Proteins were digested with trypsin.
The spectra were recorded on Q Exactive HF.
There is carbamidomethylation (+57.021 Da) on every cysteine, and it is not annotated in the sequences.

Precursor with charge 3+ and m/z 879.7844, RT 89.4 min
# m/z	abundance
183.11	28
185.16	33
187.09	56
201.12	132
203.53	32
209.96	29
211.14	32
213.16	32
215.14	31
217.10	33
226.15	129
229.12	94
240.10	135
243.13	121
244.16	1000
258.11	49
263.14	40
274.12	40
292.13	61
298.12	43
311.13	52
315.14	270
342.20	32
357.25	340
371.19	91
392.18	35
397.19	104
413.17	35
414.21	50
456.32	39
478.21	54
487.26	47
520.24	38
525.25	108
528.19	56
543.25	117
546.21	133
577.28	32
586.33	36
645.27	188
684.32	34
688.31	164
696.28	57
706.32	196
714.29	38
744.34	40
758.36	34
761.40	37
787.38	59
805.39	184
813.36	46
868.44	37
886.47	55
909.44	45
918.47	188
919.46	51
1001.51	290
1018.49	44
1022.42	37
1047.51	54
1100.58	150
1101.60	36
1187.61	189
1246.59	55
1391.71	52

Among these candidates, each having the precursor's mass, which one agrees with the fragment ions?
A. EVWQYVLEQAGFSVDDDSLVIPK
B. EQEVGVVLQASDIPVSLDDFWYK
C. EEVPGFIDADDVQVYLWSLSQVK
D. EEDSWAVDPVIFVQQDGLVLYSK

Candidate A. Series b and y, matched ions: 15 for A, 2 for B, 0 for C and 0 for D.

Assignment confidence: fairly high, 90%
What each peak is: 244.16 y2; 357.25 y3; 1001.51 y9; 315.14 internal WQ; 706.32 b5; 1187.61 y11; 918.47 b7; 805.39 b6; 688.31 b5-H2O; 1100.58 y10; 240.10 internal EQ-H2O; 201.12 a2; 226.15 y2-H2O; 243.13 internal LE; 543.25 b4; 525.25 b4-H2O; 397.19 b3-H2O; 229.12 b2; 371.19 internal LEQ; 292.13 internal QY; 787.38 b6-H2O; 886.47 y8; 1246.59 b10; 1047.51 b8; 478.21 internal WQY; 1391.71 y13; 414.21 internal VWQ; 258.11 internal EQ; 263.14 internal YV; 456.32 y4; 185.16 internal VL-CO; 342.20 internal VLE; 211.14 internal IP; 213.16 internal VL; 577.28 internal VWQY; 215.14 internal LE-CO